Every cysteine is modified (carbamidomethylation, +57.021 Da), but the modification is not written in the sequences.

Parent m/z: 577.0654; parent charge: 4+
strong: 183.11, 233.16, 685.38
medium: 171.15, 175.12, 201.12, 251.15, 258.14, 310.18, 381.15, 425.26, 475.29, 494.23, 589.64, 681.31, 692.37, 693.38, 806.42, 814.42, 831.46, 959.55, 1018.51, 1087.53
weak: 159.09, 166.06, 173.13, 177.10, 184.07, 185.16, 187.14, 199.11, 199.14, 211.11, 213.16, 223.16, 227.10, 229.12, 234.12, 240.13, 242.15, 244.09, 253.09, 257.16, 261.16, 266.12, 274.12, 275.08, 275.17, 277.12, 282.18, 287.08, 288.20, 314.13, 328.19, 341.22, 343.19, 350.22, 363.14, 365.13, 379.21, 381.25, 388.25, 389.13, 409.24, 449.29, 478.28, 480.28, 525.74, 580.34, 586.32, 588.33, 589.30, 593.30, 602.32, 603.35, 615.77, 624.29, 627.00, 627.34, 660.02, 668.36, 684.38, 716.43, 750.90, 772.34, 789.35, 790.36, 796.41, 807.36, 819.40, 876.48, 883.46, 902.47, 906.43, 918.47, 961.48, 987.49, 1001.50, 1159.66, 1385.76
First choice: EVVVIHQDPESLKDIQSLQK
Confidence: near certain
Modifications: none
Chemical formula: C101H169N27O34
Calculated monoisotopic mass: 2304.2325 Da
Error: -0.0 ppm
Bond coverage: 14 of 19
Species: Dicentrarchus labrax
Precursor neutral mass: 2304.232 Da
Interpreted peaks: y2 (275.17), y3 (388.25), y4 (475.29), y5 (603.35), y6 (716.43), y7 (831.46), y8 (959.55), y8++ (480.28), y10 (1159.66), y10++ (580.34), y12 (1385.76), y12++ (693.38), y13++ (750.90), y15++ (883.46), y15+++ (589.30), y16+++ (627.00), y17+++ (660.02), b2 (229.12), b3 (328.19), y2-H2O (257.16), y2-NH3 (258.14), y5-NH3 (586.32), y12-H2O++ (684.38), y14-NH3++ (806.42), b2-H2O (211.11), b3-H2O (310.18), b4-H2O (409.24), b8-H2O (902.47), a2 (201.12), internal PES (314.13), internal VIH (350.22), internal IHQ (379.21), internal HQD (381.15), internal VVIH (449.29), internal VIHQ (478.28), internal IHQD (494.23), y15+++ isotope (589.64), y16+++ isotope (627.34)
Likely also present: YIGGCCGFEPYHIR/3 at m/z 576.93, with y1 (175.12), y2 (288.20), y3 (425.26), y4 (588.33), y5 (685.38), y6 (814.42), y7 (961.48), y8 (1018.51)

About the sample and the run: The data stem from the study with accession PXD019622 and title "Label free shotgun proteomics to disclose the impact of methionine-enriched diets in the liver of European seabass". The sample is from Dicentrarchus labrax. The sample: material: liver; time: 85 days of feeding. The proteins underwent trypsin digestion. Instrument for these spectra: Q Exactive.